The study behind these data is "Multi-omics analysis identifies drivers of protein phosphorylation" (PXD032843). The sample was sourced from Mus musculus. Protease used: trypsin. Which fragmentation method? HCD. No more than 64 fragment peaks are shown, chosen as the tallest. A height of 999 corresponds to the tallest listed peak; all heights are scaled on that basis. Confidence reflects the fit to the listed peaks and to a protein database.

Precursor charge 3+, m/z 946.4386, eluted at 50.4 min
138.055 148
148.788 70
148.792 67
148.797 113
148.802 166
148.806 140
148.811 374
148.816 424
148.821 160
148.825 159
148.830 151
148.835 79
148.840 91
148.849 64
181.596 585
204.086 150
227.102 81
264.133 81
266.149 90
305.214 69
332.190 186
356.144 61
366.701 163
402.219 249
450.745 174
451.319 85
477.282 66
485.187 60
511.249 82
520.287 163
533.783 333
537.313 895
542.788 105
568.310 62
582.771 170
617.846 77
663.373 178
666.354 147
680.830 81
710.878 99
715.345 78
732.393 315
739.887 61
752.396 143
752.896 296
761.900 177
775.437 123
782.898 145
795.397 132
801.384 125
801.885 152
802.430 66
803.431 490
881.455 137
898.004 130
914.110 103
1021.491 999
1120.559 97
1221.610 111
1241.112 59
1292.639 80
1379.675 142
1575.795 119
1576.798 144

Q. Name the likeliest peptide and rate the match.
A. (tmtpro)-RSDS(ph)APPS(ph)PVSATVPEEEPPAPR (99%)

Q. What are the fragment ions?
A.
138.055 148 unknown
148.788 70 unknown
148.792 67 unknown
148.797 113 unknown
148.802 166 unknown
148.806 140 unknown
148.811 374 unknown
148.816 424 unknown
148.821 160 unknown
148.825 159 unknown
148.830 151 unknown
148.835 79 unknown
148.840 91 unknown
148.849 64 unknown
181.596 585 unknown
204.086 150 unknown
227.102 81 int(PE)
264.133 81 unknown
266.149 90 int(APP)
305.214 69 intact tag
332.190 186 b3++
356.144 61 int(PEE)
366.701 163 b4-H3PO4++
402.219 249 b5-H3PO4++
450.745 174 b6-H3PO4++
451.319 85 unknown
477.282 66 unknown
485.187 60 int(PEEE)
511.249 82 y9++
520.287 163 y5-NH3
533.783 333 unknown
537.313 895 y5
542.788 105 unknown
568.310 62 unknown
582.771 170 b8-H3PO4++
617.846 77 unknown
663.373 178 b3
666.354 147 y6
680.830 81 b10-H3PO4++
710.878 99 unknown
715.345 78 unknown
732.393 315 b4-H3PO4
739.887 61 unknown
752.396 143 unknown
752.896 296 unknown
761.900 177 unknown
775.437 123 unknown
782.898 145 unknown
795.397 132 y7
801.384 125 unknown
801.885 152 unknown
802.430 66 unknown
803.431 490 b5-H3PO4
881.455 137 unknown
898.004 130 unknown
914.110 103 unknown
1021.491 999 y9
1120.559 97 y10
1221.610 111 y11
1241.112 59 unknown
1292.639 80 y12
1379.675 142 y13
1575.795 119 y15
1576.798 144 y15 isotope

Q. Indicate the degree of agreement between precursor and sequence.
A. The calculated m/z comes out at 946.4408, for an error of -2.3 ppm.

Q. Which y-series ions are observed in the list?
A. y5, y6, y7, y9, y10, y11, y12, y13 and y15.

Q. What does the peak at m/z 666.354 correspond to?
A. m/z 666.354 = y6; the last 6 residues (EPPAPR), charge 1+.